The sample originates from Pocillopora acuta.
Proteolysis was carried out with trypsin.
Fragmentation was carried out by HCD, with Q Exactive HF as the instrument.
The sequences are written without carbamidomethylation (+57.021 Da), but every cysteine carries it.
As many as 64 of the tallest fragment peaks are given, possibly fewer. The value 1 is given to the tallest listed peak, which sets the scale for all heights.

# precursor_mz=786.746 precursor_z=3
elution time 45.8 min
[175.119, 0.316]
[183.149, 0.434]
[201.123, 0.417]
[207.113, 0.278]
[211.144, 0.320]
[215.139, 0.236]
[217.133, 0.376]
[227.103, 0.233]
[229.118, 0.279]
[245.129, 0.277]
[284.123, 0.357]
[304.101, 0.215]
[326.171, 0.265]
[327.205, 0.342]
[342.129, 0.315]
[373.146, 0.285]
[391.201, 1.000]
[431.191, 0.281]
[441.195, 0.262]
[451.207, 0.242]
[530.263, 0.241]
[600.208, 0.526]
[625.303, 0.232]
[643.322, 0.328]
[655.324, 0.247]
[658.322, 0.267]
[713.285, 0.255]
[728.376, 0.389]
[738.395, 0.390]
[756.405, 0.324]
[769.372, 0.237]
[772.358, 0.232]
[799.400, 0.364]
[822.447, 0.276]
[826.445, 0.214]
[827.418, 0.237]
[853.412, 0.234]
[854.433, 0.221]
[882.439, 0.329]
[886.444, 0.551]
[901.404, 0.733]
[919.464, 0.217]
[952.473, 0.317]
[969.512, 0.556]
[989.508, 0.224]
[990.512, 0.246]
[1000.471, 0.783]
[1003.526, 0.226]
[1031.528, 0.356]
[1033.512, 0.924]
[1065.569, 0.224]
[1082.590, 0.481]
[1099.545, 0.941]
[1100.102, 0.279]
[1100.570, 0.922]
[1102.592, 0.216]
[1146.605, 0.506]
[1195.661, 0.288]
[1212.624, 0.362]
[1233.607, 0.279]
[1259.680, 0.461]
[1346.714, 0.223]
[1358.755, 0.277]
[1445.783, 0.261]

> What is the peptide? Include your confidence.
FPADVQNEVVILFSAHSLPM(+15.99)K, 85%; PFADVQNEVVILFSAHSLPM(+15.99)K, 10%

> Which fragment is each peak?
391.201 [y3], 1099.545 [b10], 1033.512 [y9], 1000.471 [b9], 901.404 [b8], 969.512 [y9-CH4SO], 886.444 [y8], 1146.605 [y10], 1259.680 [y11], 728.376 [y6], 217.133 [a2], 1212.624 [b11], 284.123 [internal PAD], 327.205 [y3-CH4SO], 431.191 [b4], 245.129 [b2], 1358.755 [y12], 822.447 [y8-CH4SO], 658.322 [b6], 530.263 [b5], 772.358 [b7], 919.464 [b17-NH3^2]

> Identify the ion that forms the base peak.
The identity of the m/z 391.201 peak is y3: the last 3 residues (PMK), charge 1+.

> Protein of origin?
Ferrochelatase, mitochondrial (pdam_00011233, A0A3M6U6P9, Pocillopora damicornis), residues 251 to 271; the same sequence is also encoded elsewhere (other genes: 1).

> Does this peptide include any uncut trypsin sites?
No, none.